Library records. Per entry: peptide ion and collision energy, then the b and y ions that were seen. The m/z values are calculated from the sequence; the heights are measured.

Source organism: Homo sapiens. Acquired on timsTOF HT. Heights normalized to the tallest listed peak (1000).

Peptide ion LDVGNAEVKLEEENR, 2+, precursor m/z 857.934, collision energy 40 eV
'289.162','621' y2; '385.208','509' b4; '418.204','740' y3; '547.247','361' y4; '570.288','681' b6; '676.290','592' y5; '699.331','266' b7; '789.374','166' y6
'798.399','604' b8; '917.469','320' y7; '1016.537','461' y8; '1039.578','964' b10; '1145.580','195' y9; '1297.663','331' b12; '1330.660','1000' y11; '1387.681','343' y12

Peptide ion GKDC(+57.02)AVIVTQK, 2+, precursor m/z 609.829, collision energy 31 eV
'588.372','581' y5; '631.287','359' b6; '744.371','461' b7; '1033.535','1000' y9; '1072.546','556' b10

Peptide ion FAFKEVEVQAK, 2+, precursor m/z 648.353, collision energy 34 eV
'445.277','380' y4; '574.320','413' y5; '722.387','293' b6; '802.430','493' y7; '930.525','1000' y8; '1077.594','833' y9

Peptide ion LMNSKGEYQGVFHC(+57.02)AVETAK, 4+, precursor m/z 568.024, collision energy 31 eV
'359.175','469' b3; '458.221','906' y8^2+; '531.755','539' y9^2+; '547.309','430' y5; '574.302','812' b5; '609.800','844' y11^2+; '618.346','531' y6; '760.366','305' b7
'778.376','273' y7; '848.393','422' y15^2+; '915.435','258' y8; '955.957','1000' y17^2+; '1062.504','531' y9; '1161.572','570' y10